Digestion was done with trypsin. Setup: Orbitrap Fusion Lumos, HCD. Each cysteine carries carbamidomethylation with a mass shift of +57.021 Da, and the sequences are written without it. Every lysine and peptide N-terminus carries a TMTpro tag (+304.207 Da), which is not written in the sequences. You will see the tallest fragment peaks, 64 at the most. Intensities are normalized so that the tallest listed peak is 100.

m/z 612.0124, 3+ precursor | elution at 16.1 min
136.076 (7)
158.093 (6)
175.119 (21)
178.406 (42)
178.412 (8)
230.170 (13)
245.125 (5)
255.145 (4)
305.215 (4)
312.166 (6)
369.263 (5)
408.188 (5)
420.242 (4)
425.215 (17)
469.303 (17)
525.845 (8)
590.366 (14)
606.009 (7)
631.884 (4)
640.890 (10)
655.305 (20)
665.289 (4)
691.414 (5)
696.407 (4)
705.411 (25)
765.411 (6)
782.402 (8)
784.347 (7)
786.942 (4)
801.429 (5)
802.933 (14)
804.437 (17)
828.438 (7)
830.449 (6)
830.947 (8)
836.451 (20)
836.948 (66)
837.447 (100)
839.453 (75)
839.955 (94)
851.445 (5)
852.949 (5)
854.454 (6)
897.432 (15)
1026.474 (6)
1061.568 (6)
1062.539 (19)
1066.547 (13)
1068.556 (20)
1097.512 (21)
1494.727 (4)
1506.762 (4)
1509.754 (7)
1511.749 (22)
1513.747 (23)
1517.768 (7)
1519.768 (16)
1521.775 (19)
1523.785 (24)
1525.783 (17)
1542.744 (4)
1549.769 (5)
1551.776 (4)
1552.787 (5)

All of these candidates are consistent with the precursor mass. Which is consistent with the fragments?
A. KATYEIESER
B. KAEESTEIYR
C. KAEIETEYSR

Choose C, KAEIETEYSR.

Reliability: 99%
Interpreted peaks:
b7²⁺: 705.411
y9: 1097.512
y1: 175.119
y5: 655.305
b3²⁺: 469.303
y3: 425.215
y7: 897.432
b5²⁺: 590.366
b6²⁺: 640.890
b4²⁺: 525.845
parent-H2O³⁺: 606.009
Y immonium: 136.076
y6: 784.347
y8: 1026.474
y1-NH3: 158.093
b1²⁺: 369.263
y3-NH3: 408.188
y2-NH3: 245.125
b8²⁺: 786.942
tag ion: 305.215
b7-H2O²⁺: 696.407
b6-H2O²⁺: 631.884